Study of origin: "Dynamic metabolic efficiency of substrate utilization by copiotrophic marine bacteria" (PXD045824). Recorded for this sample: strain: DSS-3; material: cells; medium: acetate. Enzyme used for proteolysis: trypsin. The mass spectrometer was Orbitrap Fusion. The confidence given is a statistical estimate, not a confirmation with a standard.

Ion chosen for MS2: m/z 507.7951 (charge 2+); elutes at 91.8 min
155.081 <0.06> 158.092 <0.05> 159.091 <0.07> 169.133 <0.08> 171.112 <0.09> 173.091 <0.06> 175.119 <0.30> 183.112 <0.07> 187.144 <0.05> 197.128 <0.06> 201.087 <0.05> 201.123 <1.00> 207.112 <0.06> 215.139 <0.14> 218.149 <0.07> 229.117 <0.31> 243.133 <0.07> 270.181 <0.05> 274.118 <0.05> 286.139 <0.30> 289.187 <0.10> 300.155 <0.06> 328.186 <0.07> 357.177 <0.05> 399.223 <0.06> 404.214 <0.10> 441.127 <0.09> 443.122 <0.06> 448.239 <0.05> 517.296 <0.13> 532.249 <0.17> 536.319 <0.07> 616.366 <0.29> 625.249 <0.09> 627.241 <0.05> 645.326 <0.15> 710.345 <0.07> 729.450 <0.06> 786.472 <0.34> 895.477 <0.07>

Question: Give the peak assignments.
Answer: 218.149 is y2 +AK | 289.187 is y3 +A | 404.214 is y4 +D | 517.296 is y5 +L | 616.366 is y6 +V | 729.450 is y7 +I | 786.472 is y8 +G | 229.117 is b2 +DL | 286.139 is b3 +G | 399.223 is b4 +I | 201.123 is a2 | 171.112 is int. LG | 270.181 is int. GIV | 300.155 is int. LDA | 328.186 is int. VLD

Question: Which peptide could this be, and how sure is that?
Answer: DLGIVLDAAK (0.99)